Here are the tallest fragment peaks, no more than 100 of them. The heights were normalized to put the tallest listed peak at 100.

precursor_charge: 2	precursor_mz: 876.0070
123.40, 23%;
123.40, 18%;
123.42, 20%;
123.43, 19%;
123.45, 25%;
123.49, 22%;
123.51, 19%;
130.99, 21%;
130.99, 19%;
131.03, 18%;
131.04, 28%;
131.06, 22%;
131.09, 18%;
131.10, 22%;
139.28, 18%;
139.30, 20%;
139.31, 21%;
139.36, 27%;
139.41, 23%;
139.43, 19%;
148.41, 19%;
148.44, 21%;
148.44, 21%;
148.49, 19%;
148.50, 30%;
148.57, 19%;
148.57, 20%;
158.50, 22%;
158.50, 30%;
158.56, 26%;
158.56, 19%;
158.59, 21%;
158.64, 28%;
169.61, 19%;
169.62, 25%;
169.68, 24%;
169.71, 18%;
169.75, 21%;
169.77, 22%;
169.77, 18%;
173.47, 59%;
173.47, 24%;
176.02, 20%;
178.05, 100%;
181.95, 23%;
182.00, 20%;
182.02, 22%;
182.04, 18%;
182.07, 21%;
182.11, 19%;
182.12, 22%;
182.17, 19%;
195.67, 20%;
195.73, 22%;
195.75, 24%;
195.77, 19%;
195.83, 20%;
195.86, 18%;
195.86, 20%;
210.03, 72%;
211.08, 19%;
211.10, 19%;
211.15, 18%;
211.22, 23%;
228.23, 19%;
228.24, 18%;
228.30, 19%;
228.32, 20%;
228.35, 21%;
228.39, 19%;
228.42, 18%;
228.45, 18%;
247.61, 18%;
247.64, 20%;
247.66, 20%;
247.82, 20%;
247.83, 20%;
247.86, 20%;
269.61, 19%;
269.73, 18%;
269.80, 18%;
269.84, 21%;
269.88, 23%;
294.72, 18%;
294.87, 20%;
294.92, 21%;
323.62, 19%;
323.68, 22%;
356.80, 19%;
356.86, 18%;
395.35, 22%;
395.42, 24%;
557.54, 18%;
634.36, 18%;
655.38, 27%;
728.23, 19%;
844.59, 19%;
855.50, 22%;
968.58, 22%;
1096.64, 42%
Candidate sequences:
- DKVSLAQLIQPIANGAL (unlikely, 35%)
Peak annotations: 1096.64 (b10+), 655.38 (y7+), 855.50 (b8+), 968.58 (b9+)

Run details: Source organism: Candidatus Kuenenia stuttgartensis. Conditions of this sample: run type: fraction series; strain: CSTR1; material: cell extract; extract: size exclusion fraction F17 (0.5 mL); fraction: F17. enzyme=trypsin. Instrument and fragmentation method: Orbitrap Fusion, HCD.